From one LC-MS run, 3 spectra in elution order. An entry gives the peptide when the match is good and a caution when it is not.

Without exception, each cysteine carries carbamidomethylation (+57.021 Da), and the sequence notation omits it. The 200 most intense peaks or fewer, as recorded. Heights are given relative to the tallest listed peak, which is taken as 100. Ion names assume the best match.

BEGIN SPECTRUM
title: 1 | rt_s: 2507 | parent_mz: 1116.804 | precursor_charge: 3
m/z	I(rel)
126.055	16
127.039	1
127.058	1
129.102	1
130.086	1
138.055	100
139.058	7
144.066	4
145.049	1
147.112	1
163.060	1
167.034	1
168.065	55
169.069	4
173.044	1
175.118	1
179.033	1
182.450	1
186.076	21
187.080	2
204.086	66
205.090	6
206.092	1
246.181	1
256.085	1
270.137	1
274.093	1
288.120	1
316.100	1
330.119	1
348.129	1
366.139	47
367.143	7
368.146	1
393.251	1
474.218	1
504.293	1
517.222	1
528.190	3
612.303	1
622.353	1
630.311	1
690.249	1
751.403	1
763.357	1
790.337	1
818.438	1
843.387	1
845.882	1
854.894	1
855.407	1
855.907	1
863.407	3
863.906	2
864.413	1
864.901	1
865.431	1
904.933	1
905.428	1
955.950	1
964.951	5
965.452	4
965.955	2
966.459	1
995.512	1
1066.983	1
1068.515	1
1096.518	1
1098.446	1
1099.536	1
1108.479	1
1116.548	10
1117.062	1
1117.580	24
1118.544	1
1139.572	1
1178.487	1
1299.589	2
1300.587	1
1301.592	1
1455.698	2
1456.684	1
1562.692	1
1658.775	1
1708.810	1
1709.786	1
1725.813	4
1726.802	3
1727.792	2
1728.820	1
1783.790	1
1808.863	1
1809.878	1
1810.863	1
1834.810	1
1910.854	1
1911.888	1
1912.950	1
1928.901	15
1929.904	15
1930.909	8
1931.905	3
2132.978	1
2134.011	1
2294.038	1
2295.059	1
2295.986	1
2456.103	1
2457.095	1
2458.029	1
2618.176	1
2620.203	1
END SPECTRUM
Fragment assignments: nothing assigned
Top candidate: unidentified

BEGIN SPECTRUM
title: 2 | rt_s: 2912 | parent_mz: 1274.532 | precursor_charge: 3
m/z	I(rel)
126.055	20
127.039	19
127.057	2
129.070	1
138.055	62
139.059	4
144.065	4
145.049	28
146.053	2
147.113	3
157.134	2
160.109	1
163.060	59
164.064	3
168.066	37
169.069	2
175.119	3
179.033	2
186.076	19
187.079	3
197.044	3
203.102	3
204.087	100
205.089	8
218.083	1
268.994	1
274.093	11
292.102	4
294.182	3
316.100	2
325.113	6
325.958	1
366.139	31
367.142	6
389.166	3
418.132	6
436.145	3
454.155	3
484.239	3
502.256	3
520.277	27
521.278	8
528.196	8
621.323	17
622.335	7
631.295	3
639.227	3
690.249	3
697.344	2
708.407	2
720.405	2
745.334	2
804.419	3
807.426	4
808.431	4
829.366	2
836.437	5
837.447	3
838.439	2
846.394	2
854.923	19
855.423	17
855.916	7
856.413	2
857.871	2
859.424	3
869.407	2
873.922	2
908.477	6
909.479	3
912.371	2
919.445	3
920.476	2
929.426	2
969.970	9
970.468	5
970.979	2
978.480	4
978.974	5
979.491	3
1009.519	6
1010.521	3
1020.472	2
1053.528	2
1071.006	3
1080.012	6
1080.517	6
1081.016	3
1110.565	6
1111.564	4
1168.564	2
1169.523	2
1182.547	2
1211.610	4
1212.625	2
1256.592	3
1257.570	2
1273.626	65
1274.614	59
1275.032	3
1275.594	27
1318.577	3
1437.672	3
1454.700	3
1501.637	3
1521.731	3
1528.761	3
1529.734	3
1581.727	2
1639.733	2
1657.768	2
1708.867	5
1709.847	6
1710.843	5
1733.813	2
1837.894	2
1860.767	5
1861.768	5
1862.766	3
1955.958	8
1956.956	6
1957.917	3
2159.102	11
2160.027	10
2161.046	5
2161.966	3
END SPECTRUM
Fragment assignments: 147.113: y1 +K, 294.182: y2 +F, 520.277: y4 +PE, 621.323: y5 +T, 807.426: y7 +SV, 908.477: y8 +T, 1009.519: y9 +T, 1110.565: y10 +T, 1211.610: y11 +T, 1454.700: y13 +EN, 203.102: b2 +TT, 389.166: b4 +AD, 502.256: b5 +L, 631.295: b6 +E, 745.334: b7 +N, 846.394: b8 +T, 1437.672: y13-NH3, 1837.894: y17-NH3, 919.445: y17-NH3++, 484.239: b5-H2O, 829.366: b8-NH3, 929.426: b9-H2O, 138.055: oxonium HexNAc fragment, 144.065: oxonium HexNAc fragment, 168.066: oxonium HexNAc-2H2O, 186.076: oxonium HexNAc-H2O, 204.087: oxonium HexNAc, 366.139: oxonium HexHexNAc, 528.196: oxonium Hex2HexNAc, 978.480: Y0++, 1080.012: Y1++, 1955.958: Y0, 139.059: oxonium HexNAc fragment isotope, 169.069: oxonium HexNAc-2H2O isotope, 187.079: oxonium HexNAc-H2O isotope, 205.089: oxonium HexNAc isotope, 367.142: oxonium HexHexNAc isotope, 521.278: y4 isotope, 808.431: y7 isotope, 909.479: y8 isotope, 978.974: Y0++ isotope, 1010.521: y9 isotope, 1080.517: Y1++ isotope, 1081.016: Y1++ 2nd isotope, 1111.564: y10 isotope, 1956.956: Y0 isotope
Top candidate: TTADLENTTTTSVTPEFK with an N-glycan of about 1865 Da, composition not settled, taking the precursor as the M+1 isotope peak
Certainty: 90%

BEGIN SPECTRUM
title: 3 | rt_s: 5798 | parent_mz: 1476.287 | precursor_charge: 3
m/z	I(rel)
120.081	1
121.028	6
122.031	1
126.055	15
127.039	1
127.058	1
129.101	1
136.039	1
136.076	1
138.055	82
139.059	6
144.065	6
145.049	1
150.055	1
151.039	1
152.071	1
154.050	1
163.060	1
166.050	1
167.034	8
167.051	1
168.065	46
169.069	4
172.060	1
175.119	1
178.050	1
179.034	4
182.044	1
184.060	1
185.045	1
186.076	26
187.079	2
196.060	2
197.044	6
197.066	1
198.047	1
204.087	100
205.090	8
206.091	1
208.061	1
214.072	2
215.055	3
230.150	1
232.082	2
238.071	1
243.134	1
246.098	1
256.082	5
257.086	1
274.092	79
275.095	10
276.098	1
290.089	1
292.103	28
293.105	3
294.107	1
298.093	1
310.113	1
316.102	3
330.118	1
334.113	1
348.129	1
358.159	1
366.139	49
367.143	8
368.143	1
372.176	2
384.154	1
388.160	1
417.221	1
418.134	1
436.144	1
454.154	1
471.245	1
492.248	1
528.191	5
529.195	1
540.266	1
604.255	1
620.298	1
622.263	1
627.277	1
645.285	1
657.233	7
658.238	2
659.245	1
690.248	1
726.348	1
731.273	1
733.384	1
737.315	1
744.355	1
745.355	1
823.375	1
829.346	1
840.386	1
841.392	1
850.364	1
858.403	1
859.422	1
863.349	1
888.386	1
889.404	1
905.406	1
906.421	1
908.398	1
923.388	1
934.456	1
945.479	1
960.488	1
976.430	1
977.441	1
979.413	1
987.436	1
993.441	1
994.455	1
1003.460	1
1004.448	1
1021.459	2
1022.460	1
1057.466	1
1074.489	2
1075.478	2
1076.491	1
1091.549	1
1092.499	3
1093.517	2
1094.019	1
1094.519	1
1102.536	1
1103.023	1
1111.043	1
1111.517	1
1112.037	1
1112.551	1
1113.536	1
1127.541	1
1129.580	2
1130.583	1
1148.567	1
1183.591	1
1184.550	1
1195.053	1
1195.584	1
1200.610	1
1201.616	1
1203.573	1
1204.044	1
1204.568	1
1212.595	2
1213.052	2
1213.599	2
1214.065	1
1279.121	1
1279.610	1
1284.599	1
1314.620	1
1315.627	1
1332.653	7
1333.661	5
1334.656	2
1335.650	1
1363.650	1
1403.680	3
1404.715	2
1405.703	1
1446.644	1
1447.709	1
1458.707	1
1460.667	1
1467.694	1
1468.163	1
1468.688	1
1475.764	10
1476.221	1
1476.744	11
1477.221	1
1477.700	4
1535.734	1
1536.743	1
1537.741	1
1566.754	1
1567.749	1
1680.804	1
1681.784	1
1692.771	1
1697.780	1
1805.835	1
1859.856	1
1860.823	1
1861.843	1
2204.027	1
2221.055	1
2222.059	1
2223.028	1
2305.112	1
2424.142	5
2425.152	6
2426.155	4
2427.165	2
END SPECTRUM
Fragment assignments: nothing assigned
Top candidate: no reliable match

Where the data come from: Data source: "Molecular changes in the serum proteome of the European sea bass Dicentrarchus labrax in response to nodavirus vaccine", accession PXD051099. The biological source of the sample is Dicentrarchus labrax. The study characterises the serum proteome of European sea bass by shotgun proteomics and compares serum from fish vaccinated against red-spotted grouper nervous necrosis nodavirus (RGNNV) with serum from unvaccinated fish. Recorded for this sample: material: blood serum. The protease used was trypsin. The experiment used Orbitrap Exploris 480 as its mass spectrometer.